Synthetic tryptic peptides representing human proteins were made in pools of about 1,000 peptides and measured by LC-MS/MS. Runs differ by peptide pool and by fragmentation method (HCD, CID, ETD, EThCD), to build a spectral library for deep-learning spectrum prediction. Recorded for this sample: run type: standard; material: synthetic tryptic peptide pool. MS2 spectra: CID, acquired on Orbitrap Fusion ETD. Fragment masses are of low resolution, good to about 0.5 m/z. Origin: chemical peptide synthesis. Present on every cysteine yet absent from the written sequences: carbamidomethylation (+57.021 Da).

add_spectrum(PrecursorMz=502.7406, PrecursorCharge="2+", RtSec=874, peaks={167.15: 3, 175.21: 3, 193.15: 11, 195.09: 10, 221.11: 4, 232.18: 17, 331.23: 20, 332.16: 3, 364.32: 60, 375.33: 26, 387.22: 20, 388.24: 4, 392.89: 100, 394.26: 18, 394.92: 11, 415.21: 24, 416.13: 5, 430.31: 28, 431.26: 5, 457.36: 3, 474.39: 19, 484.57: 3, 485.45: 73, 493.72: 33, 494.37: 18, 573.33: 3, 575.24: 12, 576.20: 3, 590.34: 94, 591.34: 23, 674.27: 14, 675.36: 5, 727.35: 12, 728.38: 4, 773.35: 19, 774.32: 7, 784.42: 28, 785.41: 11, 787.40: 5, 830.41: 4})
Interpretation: GYGHCVVGR (99%)
Chemical formula: C42H65N15O12S | Calculated mass: 1003.4658 Da | Explained intensity: 77% | Bonds covered: 8 of 8 | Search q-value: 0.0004 | Neutral mass: 1003.467 Da | Stretches of unproven order: none
Assigned peaks:
175.21  y(1)
232.18  y(2)
331.23  y(3)
430.31  y(4)
590.34  y(5)
727.35  y(6)
364.32  y(6)(2+)
784.42  y(7)
392.89  y(7)(2+)
474.39  y(8)(2+)
221.11  b(2)
415.21  b(4)
575.24  b(5)
674.27  b(6)
773.35  b(7)
830.41  b(8)
573.33  y(5)-NH3
193.15  a(2)
387.22  a(4) or b(7)(2+)
493.72  parent-H2O(2+)
416.13  b(4) isotope
431.26  y(4) isotope
576.20  b(5) isotope
591.34  y(5) isotope
675.36  b(6) isotope
728.38  y(6) isotope
774.32  b(7) isotope
785.41  y(7) isotope